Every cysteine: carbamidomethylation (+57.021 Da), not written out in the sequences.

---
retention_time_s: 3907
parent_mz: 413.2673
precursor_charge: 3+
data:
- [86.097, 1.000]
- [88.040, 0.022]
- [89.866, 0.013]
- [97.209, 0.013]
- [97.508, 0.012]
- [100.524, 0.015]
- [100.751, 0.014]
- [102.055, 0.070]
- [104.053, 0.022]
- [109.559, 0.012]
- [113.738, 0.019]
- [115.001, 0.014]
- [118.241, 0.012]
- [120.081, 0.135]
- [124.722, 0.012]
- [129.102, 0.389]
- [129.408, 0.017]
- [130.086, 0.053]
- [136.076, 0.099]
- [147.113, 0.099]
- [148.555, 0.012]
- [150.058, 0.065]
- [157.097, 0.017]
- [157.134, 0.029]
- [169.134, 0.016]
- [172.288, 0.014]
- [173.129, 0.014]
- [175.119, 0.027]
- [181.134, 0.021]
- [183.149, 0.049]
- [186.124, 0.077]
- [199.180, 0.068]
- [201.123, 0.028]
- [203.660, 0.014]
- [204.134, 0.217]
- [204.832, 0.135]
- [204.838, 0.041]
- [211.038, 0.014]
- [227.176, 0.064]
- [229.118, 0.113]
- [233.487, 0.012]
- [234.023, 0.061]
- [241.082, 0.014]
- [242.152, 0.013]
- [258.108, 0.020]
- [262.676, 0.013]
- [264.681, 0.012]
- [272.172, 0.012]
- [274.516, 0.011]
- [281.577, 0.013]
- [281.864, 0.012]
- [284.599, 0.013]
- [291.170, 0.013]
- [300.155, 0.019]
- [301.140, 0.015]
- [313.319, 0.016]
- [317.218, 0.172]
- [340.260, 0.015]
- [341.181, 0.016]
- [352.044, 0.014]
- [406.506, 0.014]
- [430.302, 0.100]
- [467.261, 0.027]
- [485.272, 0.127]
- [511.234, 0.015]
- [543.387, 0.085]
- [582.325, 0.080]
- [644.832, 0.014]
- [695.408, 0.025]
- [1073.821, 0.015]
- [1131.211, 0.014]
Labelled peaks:
- y1 +K, 147.113
- y2 +G, 204.134
- y3 +L, 317.218
- y4 +L, 430.302
- y5 +L, 543.387
- b4, 485.272
- b5 +P, 582.325
- b6 +I, 695.408
- y1-H2O, 129.102
- y1-NH3, 130.086
- y2-H2O, 186.124
- b4-H2O, 467.261
- IL-CO internal, 199.180
- IL internal, 227.176
- QE internal, 258.108
- ILL internal, 340.260
- L/I immonium, 86.097
- E immonium, 102.055
Hits:
1. KVQEPILLLGK (99%)
Modifications: none
Calculated mass: 1236.7806 Da
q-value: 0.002
Observed mass: 1236.780 Da
Peptide ends: one end was not made by the enzyme

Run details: Proteolysis: trypsin. Note that the instrument was Q Exactive.